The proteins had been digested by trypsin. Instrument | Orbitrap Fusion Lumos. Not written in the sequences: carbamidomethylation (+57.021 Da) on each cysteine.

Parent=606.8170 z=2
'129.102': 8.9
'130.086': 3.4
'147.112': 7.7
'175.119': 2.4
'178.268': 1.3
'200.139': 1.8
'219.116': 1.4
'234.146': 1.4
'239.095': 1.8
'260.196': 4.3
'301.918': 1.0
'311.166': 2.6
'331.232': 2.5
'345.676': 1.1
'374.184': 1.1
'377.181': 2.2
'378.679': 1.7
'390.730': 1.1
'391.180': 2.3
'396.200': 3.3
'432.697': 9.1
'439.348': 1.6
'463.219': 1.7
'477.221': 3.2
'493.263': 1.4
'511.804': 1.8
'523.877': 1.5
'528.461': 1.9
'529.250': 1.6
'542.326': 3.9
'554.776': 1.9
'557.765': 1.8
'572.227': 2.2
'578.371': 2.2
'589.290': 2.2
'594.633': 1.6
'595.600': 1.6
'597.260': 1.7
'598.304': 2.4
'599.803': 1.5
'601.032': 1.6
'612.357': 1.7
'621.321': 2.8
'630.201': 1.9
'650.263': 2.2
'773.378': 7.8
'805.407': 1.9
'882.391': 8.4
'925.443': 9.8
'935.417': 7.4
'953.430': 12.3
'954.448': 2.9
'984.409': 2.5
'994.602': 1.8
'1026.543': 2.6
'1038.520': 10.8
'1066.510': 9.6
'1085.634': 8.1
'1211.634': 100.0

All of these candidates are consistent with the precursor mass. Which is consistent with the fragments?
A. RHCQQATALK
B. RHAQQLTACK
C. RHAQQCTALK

C

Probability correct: 99%
Identified fragments:
mz,ion
953.430,b8
1038.520,y9-H2O
925.443,a8
1066.510,b9
432.697,b7-H2O++
129.102,y1-H2O
882.391,b7
147.112,y1
935.417,b8-H2O
260.196,y2
130.086,y1-NH3
477.221,b8++
621.321,b5
311.166,b5++
331.232,y3
598.304,parent-NH3++
391.180,b6++
493.263,b4